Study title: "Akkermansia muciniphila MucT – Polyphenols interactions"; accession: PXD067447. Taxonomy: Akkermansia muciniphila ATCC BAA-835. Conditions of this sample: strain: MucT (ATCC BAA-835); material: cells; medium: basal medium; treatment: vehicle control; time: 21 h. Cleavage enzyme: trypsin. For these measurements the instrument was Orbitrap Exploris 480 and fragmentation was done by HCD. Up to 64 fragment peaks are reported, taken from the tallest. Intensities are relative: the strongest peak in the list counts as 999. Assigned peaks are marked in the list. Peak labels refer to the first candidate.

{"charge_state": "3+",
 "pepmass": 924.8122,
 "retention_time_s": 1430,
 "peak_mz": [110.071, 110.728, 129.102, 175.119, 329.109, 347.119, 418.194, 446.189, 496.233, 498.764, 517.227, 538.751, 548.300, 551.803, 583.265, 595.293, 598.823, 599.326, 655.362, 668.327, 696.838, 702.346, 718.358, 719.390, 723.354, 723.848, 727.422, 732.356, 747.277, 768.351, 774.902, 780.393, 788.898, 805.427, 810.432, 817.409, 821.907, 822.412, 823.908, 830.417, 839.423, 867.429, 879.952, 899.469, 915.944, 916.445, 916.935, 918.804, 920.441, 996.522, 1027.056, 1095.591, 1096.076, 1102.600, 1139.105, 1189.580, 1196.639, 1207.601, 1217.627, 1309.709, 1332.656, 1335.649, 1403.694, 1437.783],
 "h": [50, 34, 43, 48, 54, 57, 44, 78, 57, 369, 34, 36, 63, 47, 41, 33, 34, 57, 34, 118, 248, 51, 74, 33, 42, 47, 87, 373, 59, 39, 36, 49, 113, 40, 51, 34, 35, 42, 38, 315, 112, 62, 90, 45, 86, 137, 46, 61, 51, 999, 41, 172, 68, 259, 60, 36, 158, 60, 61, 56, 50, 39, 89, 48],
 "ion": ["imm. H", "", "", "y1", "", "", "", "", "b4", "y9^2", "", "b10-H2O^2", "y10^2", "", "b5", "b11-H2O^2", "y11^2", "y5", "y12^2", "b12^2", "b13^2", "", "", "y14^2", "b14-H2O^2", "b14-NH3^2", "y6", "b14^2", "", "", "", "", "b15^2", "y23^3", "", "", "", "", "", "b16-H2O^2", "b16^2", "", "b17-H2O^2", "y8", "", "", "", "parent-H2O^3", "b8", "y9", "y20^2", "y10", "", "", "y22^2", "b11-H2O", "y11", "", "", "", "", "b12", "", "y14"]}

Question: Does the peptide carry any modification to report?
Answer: No.

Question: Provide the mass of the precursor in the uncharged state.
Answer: Subtract 1.00728 from the m/z and multiply the result by 3: 2771.415 Da.

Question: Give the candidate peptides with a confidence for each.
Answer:
1. MNLHSHSISSLQGALTVPGDKSISHR 99%